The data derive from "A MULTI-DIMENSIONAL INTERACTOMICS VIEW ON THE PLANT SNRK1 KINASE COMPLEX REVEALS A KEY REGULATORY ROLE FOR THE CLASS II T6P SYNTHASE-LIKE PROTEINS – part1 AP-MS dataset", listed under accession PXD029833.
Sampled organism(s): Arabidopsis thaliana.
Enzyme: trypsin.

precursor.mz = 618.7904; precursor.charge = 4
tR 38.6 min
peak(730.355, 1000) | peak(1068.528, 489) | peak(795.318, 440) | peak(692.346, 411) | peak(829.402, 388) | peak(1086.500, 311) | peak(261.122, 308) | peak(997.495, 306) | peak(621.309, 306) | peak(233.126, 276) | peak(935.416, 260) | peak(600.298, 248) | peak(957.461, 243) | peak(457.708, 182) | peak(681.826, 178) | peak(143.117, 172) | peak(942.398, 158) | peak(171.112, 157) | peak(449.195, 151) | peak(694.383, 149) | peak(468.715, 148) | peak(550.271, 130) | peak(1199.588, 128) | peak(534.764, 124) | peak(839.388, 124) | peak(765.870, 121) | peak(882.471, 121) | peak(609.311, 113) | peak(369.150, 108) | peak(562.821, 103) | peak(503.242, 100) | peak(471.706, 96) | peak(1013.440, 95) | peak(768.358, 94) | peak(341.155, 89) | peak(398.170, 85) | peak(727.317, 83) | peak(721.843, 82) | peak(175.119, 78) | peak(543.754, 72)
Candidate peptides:
1. SSGHPSQNFAPYIEQHAAGNFGR (firm)
Chemical formula: C108H154N34O34 | Calculated mass: 2471.1367 Da | Precursor error: -1.7 ppm | Matched intensity: 60% | Bond coverage: 14 of 22 | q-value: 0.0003 | Neutral mass: 2471.132 Da
Peak assignments:
| m/z | ion |
|---|---|
| 175.119 | y1 |
| 550.271 | y5 |
| 621.309 | y6 |
| 692.346 | y7 |
| 829.402 | y8 |
| 957.461 | y9 |
| 1086.500 | y10 |
| 543.754 | y10^2 |
| 1199.588 | y11 |
| 600.298 | y11^2 |
| 681.826 | y12^2 |
| 730.355 | y13^2 |
| 765.870 | y14^2 |
| 369.150 | b4 |
| 341.155 | b7^2 |
| 398.170 | b8^2 |
| 942.398 | b9 |
| 471.706 | b9^2 |
| 1013.440 | b10 |
| 721.843 | y13-17^2 |
| 233.126 | int PY-28 |
| 261.122 | int PY |